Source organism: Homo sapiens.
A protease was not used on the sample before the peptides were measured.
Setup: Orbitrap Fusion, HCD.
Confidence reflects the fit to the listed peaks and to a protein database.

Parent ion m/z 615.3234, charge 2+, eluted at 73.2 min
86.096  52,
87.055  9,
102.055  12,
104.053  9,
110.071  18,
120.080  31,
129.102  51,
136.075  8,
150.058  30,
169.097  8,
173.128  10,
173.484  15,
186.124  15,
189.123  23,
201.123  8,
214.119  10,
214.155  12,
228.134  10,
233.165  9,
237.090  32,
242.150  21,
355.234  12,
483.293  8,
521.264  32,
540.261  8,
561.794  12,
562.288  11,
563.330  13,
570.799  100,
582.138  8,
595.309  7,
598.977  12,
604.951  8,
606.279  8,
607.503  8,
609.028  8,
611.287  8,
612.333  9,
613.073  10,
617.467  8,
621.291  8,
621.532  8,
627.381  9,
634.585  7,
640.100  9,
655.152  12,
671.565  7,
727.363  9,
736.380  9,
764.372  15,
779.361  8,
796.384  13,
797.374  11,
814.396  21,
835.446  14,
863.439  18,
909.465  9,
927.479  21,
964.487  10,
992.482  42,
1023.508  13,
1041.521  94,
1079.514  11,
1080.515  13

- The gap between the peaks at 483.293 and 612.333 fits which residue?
  Gap of 129.040 observed, consistent with residue mass 129.043 for glutamate (E).

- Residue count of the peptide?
  Residue count: 11.

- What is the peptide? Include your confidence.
  QLLQEDSLNVA (prob. 0.99)

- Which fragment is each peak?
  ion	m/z
imm. L/I	86.096
imm. N	87.055
imm. E	102.055
y2	189.123
a2	214.155
b2	242.150
b3	355.234
b4	483.293
b5-NH3	595.309
b5	612.333
b6	727.363
b7-H2O	796.384
b7-NH3	797.374
b7	814.396
b8-H2O	909.465
b8	927.479
b9-H2O	1023.508
b9	1041.521

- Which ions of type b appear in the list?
  b2, b3, b4, b5, b6, b7, b8 and b9.